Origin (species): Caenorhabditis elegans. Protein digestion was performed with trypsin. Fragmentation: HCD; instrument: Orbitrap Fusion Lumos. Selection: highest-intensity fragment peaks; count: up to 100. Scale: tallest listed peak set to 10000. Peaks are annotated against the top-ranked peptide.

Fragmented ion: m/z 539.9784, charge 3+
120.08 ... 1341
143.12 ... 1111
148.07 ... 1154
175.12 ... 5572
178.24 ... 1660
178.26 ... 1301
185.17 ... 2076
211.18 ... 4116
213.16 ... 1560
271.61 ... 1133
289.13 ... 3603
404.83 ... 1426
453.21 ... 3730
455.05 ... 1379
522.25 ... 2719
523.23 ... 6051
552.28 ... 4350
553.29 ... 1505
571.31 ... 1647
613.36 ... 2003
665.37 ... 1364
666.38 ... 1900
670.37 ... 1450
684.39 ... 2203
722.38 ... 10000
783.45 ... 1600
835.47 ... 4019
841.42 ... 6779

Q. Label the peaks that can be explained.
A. y_1 (175.12) | a_2 (185.17) | b_2 (213.16) | y_3 (453.21) | y_4 (552.28) | b_6 (613.36) | y_5 (665.37) | b_7-18 (666.38) | b_7 (684.39) | y_6 (722.38) | b_8 (783.45) | y_7 (835.47)

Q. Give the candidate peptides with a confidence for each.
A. VLIDTAAVLGLVYDR
Confidence: high

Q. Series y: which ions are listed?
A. y1, y3, y4, y5, y6 and y7.